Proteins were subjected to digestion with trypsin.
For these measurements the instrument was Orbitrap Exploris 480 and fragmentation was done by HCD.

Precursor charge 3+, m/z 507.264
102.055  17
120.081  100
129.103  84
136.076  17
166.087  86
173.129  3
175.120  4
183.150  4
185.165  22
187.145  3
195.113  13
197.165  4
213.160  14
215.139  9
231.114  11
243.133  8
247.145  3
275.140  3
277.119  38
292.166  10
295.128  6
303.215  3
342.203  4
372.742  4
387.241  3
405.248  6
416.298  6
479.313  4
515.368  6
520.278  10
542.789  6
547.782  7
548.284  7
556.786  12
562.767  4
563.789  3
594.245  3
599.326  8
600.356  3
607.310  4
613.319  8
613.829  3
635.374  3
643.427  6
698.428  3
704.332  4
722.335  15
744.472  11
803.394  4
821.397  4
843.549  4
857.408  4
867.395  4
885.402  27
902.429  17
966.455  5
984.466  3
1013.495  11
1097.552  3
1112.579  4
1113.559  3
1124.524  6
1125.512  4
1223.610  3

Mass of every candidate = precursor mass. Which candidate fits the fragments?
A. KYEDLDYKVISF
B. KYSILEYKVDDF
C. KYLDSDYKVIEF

KYLDSDYKVIEF (C).

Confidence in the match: 0.99
Fragment annotation: y1 (166.09) | y2 (295.13) | y5 (635.37) | b2 (292.17) | b3 (405.25) | b4 (520.28) | b5 (607.31) | b6 (722.34) | b7 (885.40) | b8 (1013.50) | b9^2 (556.79) | y2-H2O (277.12) | b2-NH3 (275.14) | b3-H2O (387.24) | b6-H2O (704.33) | b7-H2O (867.40) | b9-H2O^2 (547.78) | a7 (857.41) | internal-VI-CO (185.17) | internal-VI (213.16) | internal-IE-CO (215.14) | internal-IE (243.13) | internal-VIE (342.20) | E immonium (102.06) | F immonium (120.08) | Y immonium (136.08) | b9-H2O^2 isotope (548.28)
Looks chimeric with: VKLNKNELELVTQVLKR, charge 4, m/z 506.81; its peaks: y1 (175.12) | y2 (303.22) | y3 (416.30) | y4 (515.37) | y5 (643.43) | y6 (744.47)